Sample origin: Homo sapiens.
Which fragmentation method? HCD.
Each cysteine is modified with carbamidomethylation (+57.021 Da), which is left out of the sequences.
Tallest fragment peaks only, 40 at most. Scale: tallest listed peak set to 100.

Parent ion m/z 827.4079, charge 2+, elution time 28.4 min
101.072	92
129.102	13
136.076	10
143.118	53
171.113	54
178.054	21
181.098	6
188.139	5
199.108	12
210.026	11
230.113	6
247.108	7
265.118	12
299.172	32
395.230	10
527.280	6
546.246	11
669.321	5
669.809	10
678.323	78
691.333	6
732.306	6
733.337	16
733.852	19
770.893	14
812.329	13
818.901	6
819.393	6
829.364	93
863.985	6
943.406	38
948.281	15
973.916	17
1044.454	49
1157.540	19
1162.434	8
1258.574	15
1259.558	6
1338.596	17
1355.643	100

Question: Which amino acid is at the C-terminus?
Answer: It is asparagine (N).

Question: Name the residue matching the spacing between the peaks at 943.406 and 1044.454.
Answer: Observed difference: 101.048. Matching residue: threonine (T). Residue mass: 101.048.

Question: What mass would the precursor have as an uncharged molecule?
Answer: The m/z less the proton mass (1.00728), all multiplied by 2, is 1652.801 Da.

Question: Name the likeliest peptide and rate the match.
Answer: {"GLQPTLTNPGECRPN": "firm, 99%"}

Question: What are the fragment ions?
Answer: 101.072 imm. Q | 143.118 a2 | 171.113 b2 | 181.098 internal PT-H2O | 199.108 internal PT | 230.113 y2 | 299.172 b3 | 527.280 internal PTLTN | 546.246 y4 | 669.321 y12-H2O(2+) | 669.809 y12-NH3(2+) | 678.323 y12(2+) | 732.306 y6 | 812.329 y7-NH3 | 829.364 y7 | 943.406 y8 | 1044.454 y9 | 1157.540 y10 | 1355.643 y12

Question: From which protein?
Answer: von Willebrand factor (VWF, P04275), residues 2343 to 2357.